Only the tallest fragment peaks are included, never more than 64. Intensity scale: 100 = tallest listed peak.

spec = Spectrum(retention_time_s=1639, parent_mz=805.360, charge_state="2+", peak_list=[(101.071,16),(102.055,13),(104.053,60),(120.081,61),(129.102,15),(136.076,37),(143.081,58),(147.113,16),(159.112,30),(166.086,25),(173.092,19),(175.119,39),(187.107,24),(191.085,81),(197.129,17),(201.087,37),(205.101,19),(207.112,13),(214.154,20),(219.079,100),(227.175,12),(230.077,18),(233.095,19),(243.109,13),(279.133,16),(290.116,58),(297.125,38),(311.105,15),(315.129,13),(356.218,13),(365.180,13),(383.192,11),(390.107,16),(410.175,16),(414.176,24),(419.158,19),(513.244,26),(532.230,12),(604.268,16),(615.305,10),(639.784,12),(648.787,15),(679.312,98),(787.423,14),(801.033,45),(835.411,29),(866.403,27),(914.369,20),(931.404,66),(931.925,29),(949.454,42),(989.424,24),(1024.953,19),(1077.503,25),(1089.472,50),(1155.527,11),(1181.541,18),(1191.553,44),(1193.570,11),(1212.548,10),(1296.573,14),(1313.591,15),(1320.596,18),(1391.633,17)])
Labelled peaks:
166.086 y1
297.125 y2
679.312 y6
835.411 y7
949.454 y8
1077.503 y9
1191.553 y10
1320.596 y11
1391.633 y12
219.079 b2
290.116 b3
419.158 b4
931.404 b8
1212.548 b11
1313.591 b12
914.369 b8-NH3
648.787 b12-NH3(2+)
191.085 a2
173.092 int. AE-CO
201.087 int. AE
205.101 int. TM-CO
233.095 int. TM
243.109 int. NQ
315.129 int. AEN
383.192 int. PPST
101.071 imm Q
102.055 imm E
104.053 imm M
120.081 imm F
Sequence: SMAENQNRPPSTMF
Match confidence: 0.99
Calculated monoisotopic mass: 1608.7025 Da
Explained intensity: 57%
Neutral mass: 1608.705 Da
Peptide ends: one end was not made by the enzyme
Stretches of unproven order: S1-M2, P9-S11

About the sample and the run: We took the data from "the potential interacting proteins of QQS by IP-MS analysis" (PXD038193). In terms of species, the sample is from Arabidopsis thaliana. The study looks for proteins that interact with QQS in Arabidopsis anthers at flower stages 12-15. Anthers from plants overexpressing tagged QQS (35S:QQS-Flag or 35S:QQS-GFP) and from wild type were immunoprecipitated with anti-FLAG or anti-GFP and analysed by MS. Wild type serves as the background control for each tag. Sample details: material: anthers; time: flower stage 12-15; genotype: QQS overexpression (35S:QQS-GFP); extract: anti-GFP immunoprecipitation. enzyme=trypsin. The peptide ions were fragmented by HCD; the mass spectrometer was LTQ.